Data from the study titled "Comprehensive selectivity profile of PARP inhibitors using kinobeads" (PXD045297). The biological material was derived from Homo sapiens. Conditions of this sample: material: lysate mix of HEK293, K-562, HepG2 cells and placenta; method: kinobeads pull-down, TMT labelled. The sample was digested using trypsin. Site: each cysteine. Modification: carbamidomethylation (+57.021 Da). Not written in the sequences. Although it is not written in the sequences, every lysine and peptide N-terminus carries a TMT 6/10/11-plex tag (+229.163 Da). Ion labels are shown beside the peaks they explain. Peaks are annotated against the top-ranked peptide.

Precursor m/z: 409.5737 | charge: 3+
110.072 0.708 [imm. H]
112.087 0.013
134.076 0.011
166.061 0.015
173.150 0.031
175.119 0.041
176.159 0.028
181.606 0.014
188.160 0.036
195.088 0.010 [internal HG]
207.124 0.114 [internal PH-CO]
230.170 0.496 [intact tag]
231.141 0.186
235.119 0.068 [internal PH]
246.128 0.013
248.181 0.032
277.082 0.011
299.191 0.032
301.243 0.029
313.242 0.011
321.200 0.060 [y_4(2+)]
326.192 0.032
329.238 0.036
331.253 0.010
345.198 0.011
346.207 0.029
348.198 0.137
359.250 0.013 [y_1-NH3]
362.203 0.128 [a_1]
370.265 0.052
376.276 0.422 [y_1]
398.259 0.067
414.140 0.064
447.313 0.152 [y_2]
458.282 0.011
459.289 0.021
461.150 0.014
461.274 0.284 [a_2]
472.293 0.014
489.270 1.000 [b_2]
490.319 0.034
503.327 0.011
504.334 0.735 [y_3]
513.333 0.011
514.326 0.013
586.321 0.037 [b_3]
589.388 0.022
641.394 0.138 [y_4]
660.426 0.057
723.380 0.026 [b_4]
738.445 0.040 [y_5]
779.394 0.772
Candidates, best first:
- CVPHGAK - 0.98
PTMs: only the fixed ones
Molecular formula: C48[13C]8H93N13[15N]2O13S
Mass error: -1.2 ppm
Share of listed intensity explained: 70%
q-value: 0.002
Protein: Tyrosine-protein kinase ABL1 (ABL1, P00519)
Position in protein: 721-727
Species: Homo sapiens
Measured neutral mass: 1225.699 Da